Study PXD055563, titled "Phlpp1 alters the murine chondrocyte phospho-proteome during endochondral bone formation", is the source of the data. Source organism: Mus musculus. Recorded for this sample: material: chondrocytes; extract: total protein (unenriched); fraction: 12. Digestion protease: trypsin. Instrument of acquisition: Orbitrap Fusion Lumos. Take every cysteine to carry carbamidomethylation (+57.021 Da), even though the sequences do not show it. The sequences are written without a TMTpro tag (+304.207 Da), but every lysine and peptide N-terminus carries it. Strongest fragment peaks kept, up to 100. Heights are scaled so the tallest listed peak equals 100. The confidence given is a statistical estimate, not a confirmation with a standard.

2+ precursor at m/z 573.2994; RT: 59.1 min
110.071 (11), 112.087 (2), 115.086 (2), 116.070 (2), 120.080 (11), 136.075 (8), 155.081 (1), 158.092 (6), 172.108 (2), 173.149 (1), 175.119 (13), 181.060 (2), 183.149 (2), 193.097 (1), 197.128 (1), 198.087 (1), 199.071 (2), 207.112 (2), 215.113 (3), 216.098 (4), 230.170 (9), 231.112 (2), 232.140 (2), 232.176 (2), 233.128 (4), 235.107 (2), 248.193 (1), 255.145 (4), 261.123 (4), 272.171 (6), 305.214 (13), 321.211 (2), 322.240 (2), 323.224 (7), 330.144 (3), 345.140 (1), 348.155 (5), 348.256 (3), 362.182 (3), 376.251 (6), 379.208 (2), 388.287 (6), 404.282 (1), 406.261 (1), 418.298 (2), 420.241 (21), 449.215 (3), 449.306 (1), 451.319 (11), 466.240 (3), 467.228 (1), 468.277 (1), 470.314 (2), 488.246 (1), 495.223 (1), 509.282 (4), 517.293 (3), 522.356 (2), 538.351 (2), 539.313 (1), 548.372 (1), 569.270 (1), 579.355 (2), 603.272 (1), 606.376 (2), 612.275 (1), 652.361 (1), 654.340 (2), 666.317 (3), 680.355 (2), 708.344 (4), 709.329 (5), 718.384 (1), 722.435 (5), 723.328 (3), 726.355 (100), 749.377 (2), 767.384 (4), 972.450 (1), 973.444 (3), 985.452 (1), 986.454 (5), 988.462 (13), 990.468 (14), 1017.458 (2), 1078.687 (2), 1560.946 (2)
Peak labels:
y1 +R 175.119
y2 +G 232.140
y3 +F 379.208
y4 +S 466.240
y6 +PY 726.355
b1 +D 420.241
b2 +P 517.293
b3 +Y 680.355
b4 +S 767.384
y1-NH3 158.092
y2-NH3 215.113
y3-NH3 362.182
y4-NH3 449.215
y5-NH3 612.275
y6-H2O 708.344
y6-NH3 709.329
b4-H2O 749.377
a3 652.361
internal SF-CO 207.112
internal PY-CO 233.128
internal SF 235.107
internal PY 261.123
internal PYS-H2O 330.144
internal PYS 348.155
internal PYSF 495.223
Imm-R-NH3 112.087
Imm-F 120.080
Imm-Y 136.075
whole tag 305.214
Likeliest peptide: DPYSFGR (prob. 99%)
Mods: only the fixed ones
Elemental formula: C46[13C]7H77N11[15N]2O15
Monoisotopic mass: 1144.5838 Da
Cleavages seen: 6 of 6
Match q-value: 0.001
Neutral mass: 1144.584 Da